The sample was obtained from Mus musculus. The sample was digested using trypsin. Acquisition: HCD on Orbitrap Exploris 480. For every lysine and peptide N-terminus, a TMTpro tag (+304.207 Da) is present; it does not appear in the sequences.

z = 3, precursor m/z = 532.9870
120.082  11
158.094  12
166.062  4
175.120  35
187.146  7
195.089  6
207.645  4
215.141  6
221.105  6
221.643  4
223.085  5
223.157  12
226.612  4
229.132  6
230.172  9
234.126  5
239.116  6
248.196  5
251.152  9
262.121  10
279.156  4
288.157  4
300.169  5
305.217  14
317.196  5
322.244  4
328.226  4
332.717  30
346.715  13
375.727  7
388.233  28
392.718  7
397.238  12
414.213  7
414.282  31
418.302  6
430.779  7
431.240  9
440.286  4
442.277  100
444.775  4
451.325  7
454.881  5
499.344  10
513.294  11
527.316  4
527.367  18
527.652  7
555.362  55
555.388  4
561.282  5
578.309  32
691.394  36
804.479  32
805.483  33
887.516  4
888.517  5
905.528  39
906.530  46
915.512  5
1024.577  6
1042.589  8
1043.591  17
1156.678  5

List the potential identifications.
1. HLHTLIFNAAR, probability 99%

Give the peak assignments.
175.120 (y1); 317.196 (y3); 431.240 (y4); 578.309 (y5); 691.394 (y6); 804.479 (y7); 905.528 (y8); 1042.589 (y9); 442.277 (b1); 221.643 (b1^2); 555.362 (b2); 346.715 (b3^2); 397.238 (b4^2); 158.094 (y1-NH3); 229.132 (y2-NH3); 300.169 (y3-NH3); 414.213 (y4-NH3); 561.282 (y5-NH3); 887.516 (y8-H2O); 1024.577 (y9-H2O); 388.233 (b4-H2O^2); 444.775 (b5-H2O^2); 414.282 (a1); 527.367 (a2); 527.316 (precursor-NH3^3); 187.146 (int. TL-CO); 215.141 (int. TL); 221.105 (int. HT-H2O); 223.157 (int. LH-CO); 234.126 (int. FN-CO); 239.116 (int. HT); 251.152 (int. LH); 262.121 (int. FN); 328.226 (int. TLI); 120.082 (imm(F)); 305.217 (cleaved tag); 527.652 (precursor-NH3^3+i); 805.483 (y7+i)

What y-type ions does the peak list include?
y1, y3, y4, y5, y6, y7, y8 and y9.

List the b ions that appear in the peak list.
b1, b2, b3 and b4.

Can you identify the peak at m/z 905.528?
m/z 905.528 is identified as y8, representing the last 8 residues (TLIFNAAR), charge 1+.

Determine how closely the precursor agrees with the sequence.
The calculated m/z is 532.9813, so the error is +10.7 ppm.